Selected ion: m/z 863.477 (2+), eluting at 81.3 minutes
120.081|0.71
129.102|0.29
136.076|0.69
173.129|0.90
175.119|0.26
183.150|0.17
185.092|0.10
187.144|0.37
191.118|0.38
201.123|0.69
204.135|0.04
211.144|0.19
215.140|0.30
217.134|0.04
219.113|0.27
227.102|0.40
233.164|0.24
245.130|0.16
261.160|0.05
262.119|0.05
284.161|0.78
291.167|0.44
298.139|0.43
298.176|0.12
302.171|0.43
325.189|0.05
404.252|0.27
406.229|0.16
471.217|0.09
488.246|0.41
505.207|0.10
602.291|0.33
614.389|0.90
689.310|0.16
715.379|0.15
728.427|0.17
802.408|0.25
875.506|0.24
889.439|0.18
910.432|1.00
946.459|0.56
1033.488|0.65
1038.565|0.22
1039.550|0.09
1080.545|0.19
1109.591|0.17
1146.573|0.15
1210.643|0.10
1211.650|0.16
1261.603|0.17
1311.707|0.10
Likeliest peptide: SITLTTAYFNPLLSGK - 99%
Mods: none
Calculated monoisotopic mass: 1724.9349 Da
Measured neutral mass: 1724.939 Da
Order taken from the database: S1-I2, P11-L12, G15-K16
Peak assignments: y2 = 204.135, y3 = 291.167, y4 = 404.252, y6 = 614.389, y7 = 728.427, y8 = 875.506, y9 = 1038.565, y10 = 1109.591, y11 = 1210.643, y12 = 1311.707, b2 = 201.123, b3 = 302.171, y1-H2O = 129.102, b3-H2O = 284.161, a2 = 173.129, int. PL-CO = 183.150, int. IT-CO = 187.144, int. PL = 211.144, int. IT = 215.140, int. FN = 262.119, int. NPL = 325.189, imm F = 120.081, imm Y = 136.076
Looks chimeric with: IFNGSGKPIDNGPPILPEAYLDISGSSINPSER (4+, m/z 864.45): y1 = 175.119, b2 = 261.160, y4 = 488.246, y5 = 602.291, y6 = 715.379, y7 = 802.408, y8 = 889.439, y9 = 946.459, y10 = 1033.488, y11 = 1146.573, y12 = 1261.603

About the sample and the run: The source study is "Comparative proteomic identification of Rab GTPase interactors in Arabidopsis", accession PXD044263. Source species: Arabidopsis thaliana. Experimental condition: strain: Col-0; material: roots; treatment: naphthyl acetic acid; dose: 5 µM; time: 3 days after treatment (17 days growth); medium: 0.3x Murashige and Skoog, 1% sucrose, liquid; extract: anti-GFP co-immunoprecipitation of crosslinked microsomes. Digestion of the proteins employed trypsin. The measurements were made on Q Exactive.